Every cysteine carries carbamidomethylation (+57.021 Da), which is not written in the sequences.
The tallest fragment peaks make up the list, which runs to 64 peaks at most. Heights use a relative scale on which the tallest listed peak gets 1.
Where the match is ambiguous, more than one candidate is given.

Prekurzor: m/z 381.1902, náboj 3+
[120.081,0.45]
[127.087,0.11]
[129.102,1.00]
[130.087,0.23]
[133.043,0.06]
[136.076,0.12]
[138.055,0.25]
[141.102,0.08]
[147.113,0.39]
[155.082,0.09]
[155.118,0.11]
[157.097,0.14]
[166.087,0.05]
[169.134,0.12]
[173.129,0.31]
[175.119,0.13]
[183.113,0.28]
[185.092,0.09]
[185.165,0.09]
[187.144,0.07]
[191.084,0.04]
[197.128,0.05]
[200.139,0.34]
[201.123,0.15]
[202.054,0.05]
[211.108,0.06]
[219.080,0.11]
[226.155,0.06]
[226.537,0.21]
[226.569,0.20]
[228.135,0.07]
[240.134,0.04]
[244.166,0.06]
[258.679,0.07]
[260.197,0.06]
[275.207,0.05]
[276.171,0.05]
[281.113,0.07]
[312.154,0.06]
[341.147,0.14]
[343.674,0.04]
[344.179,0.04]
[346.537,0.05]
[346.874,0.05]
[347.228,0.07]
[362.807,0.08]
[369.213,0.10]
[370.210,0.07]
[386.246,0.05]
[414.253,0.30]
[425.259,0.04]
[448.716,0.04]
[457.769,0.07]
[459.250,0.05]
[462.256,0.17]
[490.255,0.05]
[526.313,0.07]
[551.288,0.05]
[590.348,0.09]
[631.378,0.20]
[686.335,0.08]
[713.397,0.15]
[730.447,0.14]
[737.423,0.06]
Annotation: 120.081 [imm F] | 129.102 [y1-H2O] | 130.087 [y1-NH3] | 147.113 [y1] | 155.082 [b2-CH4SO] | 191.084 [a2] | 219.080 [b2] | 260.197 [y2] | 341.147 [b4-CH4SO] | 347.228 [y3] | 369.213 [y6^2] | 462.256 [y4] | 590.348 [y5] | 737.423 [y6]
Rank 1: AM[+15.9949]ADFKDSLK [near certain]
Mods: oxidation on M2 | Molecular formula: C49H80N12O17S | Monoisotopic mass: 1140.5485 Da | Error: +0.2 ppm | Bonds covered: 7 of 9 | Organism: Fervidobacterium changbaicum | Precursor neutral mass: 1140.549 Da | Stretches of unproven order: A1-M2, A3-D4

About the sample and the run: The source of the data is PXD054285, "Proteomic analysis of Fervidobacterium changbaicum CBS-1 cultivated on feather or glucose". Sampled organism(s): Fervidobacterium changbaicum. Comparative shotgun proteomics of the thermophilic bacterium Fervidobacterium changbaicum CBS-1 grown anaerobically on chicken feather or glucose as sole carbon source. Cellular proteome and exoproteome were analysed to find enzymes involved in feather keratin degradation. Recorded for this sample: strain: CBS-1; genome: CP026721. The digest was prepared with trypsin. The experiment used Orbitrap Exploris 480 as its mass spectrometer.